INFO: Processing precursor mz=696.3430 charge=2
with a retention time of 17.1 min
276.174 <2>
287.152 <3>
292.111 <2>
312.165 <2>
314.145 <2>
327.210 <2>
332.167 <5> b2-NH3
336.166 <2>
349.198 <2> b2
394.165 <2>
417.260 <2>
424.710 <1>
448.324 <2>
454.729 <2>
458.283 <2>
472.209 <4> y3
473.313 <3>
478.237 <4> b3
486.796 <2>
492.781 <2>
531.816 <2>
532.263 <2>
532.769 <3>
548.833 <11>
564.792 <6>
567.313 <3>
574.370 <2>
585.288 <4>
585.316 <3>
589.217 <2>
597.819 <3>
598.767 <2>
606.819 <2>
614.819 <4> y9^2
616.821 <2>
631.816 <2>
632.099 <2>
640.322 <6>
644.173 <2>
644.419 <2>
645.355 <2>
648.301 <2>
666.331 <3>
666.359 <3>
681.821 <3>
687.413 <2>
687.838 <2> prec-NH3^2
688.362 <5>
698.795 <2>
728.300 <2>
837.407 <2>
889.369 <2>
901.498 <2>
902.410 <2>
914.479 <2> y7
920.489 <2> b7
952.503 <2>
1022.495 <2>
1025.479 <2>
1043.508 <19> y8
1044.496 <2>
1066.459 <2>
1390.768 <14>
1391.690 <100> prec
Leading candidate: YK[Carbamidomethyl]ESELIHC[Carbamidomethyl]R, probability 0.40
Neutral mass: 1390.671 Da

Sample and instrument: The specimen is from Arabidopsis thaliana. Experimental condition: material: seedlings; time: 10 days; extract: anti-GFP immunoprecipitation. Proteins were proteolysed with trypsin. How were the spectra acquired? On timsTOF Pro, using CID.